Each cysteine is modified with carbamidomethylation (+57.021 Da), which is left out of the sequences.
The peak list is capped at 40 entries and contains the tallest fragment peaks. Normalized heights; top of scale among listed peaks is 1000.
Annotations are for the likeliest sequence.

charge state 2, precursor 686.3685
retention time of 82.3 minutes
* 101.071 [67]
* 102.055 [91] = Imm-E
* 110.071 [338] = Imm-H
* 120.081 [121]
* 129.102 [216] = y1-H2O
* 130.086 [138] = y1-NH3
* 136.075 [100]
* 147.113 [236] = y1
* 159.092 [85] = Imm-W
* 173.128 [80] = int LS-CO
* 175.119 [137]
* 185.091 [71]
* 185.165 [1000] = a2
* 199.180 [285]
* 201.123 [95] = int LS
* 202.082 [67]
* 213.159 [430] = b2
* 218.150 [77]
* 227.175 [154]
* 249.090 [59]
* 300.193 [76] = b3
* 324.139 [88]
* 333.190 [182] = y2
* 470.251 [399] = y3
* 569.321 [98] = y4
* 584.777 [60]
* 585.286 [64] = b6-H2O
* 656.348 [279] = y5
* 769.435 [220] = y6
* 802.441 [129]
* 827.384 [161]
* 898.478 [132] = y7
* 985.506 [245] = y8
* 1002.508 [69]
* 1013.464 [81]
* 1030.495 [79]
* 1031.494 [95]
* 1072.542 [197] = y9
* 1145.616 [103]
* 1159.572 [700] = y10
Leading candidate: VLSSSEISVHWK
ID confidence: high
Modifications: none | Formula: C62H98N16O19 | Calculated monoisotopic mass: 1370.7194 Da | Intensity explained: 73% | Cleavages seen: 10 of 11 | From protein: Contactin-1 (Cntn1, P12960) | Location: 821-832 | Observed mass: 1370.722 Da

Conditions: Origin (species): Mus musculus. Sample details: genotype: wild type. Proteolytic enzyme: trypsin. Precursors were fragmented using HCD; instrument: Q Exactive Plus.